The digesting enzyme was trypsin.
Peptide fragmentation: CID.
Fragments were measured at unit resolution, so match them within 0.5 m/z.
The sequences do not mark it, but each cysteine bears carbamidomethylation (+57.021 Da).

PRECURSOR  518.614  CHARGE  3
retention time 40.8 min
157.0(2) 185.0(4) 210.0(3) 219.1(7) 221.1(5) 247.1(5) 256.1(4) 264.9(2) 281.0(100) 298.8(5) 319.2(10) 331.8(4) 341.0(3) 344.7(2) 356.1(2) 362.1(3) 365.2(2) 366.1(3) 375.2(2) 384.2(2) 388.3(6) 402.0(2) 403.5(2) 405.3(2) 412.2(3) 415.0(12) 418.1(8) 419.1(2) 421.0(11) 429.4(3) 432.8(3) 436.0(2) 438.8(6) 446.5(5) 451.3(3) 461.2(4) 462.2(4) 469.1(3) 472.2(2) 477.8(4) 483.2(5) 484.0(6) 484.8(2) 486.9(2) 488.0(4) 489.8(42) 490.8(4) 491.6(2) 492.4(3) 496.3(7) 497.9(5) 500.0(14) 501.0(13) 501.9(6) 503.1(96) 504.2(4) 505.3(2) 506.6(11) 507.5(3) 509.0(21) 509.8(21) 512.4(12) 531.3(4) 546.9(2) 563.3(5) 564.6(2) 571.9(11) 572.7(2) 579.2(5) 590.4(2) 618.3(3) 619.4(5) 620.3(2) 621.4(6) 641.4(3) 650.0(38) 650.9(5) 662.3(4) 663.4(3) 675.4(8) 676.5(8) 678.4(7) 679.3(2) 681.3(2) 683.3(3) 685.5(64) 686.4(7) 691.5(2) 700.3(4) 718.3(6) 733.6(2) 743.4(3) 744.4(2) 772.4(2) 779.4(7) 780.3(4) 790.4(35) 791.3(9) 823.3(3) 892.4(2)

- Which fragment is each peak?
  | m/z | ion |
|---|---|
| 375.2 | y3 |
| 462.2 | y4 |
| 678.4 | y6 |
| 779.4 | y7 |
| 892.4 | y8 |
| 571.9 | y10++ |
| 415.0 | y11+++ |
| 650.0 | y12++ |
| 685.5 | y13++ |
| 489.8 | y14+++ |
| 185.0 | b2 |
| 256.1 | b3 |
| 412.2 | b5 |
| 662.3 | b7 |
| 506.6 | y9-H2O++ or y9-NH3++ |
| 679.3 | y6 13C |
| 780.3 | y7 13C |

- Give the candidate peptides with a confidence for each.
  SPAGVIHLTDTSVTR
Assignment confidence: near certain
Alternatives: n/a

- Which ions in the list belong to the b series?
  b2, b3, b5 and b7.

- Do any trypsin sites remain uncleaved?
  None were missed.